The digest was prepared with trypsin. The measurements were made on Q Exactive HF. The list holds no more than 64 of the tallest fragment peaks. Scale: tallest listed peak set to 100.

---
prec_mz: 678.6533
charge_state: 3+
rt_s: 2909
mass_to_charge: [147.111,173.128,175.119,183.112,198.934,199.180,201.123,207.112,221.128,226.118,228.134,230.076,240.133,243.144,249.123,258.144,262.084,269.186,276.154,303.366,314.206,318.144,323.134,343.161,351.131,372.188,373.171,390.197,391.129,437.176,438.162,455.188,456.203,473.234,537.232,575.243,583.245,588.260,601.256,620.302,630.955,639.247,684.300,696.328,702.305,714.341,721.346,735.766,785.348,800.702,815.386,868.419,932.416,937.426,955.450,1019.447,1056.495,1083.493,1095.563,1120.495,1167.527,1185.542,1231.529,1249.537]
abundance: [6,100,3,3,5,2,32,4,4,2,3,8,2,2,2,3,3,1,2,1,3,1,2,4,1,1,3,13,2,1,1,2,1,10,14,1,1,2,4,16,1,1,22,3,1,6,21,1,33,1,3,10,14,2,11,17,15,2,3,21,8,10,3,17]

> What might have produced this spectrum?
{"SLLNDNKETSFTFM[Oxidation]NEK": "99%"}

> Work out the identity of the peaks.
173.13 a2, 785.35 y6, 201.12 b2, 684.30 y5, 721.35 y6-CH4SO, 1120.50 y9, 1019.45 y8, 1249.54 y10, 620.30 y5-CH4SO, 1056.50 y9-CH4SO, 537.23 y4, 932.42 y7, 390.20 y3, 955.45 y8-CH4SO, 868.42 y7-CH4SO, 473.23 y4-CH4SO, 1185.54 y10-CH4SO, 230.08 int. ND, 147.11 y1, 221.13 int. FT-CO, 343.16 int. LND, 228.13 int. LN, 258.14 y2-H2O, 183.11 b2-H2O, 1231.53 y10-H2O, 373.17 y3-NH3, 262.08 int. M[Oxidation]N, 314.21 b3, 243.14 int. NK, 276.15 y2, 249.12 int. FT, 391.13 int. M[Oxidation]NE, 372.19 y3-H2O

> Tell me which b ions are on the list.
b2 and b3.

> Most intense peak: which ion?
The annotation at m/z 173.128 is a2, which stands for the first 2 residues (SL), charge 1+, minus CO.